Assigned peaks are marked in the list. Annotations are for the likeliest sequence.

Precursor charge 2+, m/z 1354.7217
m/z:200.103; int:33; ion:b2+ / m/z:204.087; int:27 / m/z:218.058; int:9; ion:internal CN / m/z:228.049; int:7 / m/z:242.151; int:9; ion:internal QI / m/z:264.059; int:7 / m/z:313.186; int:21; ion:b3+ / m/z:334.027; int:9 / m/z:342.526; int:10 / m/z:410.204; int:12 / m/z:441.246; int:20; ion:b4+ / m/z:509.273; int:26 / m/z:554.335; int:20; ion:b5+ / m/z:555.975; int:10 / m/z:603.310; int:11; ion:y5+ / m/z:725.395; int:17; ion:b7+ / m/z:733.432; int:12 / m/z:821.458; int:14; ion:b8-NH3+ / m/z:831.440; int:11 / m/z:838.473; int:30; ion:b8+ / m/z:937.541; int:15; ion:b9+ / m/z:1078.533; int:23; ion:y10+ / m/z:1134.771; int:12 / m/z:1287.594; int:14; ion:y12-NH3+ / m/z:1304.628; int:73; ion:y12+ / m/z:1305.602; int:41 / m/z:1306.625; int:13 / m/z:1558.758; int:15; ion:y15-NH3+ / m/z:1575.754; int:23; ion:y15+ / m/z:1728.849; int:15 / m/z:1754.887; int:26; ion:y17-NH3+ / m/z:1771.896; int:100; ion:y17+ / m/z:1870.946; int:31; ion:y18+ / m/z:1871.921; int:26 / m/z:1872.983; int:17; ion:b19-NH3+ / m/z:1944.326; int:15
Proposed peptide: AQIQIGNIVPVGTLPEGTTICNVENK
Reliability: highly likely, 90%
Modifications: none | Formula: C117H198N32O39S | Calculated monoisotopic mass: 2707.4215 Da | Intensity explained: 67% | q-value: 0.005 | Measured neutral mass: 2707.429 Da | Stretches of unproven order: A1-Q2, G6-N7, P10-V11, G12-L14, P15-E16, G17-C21, N22-K26

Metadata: Digestion: trypsin. Frag. method: HCD.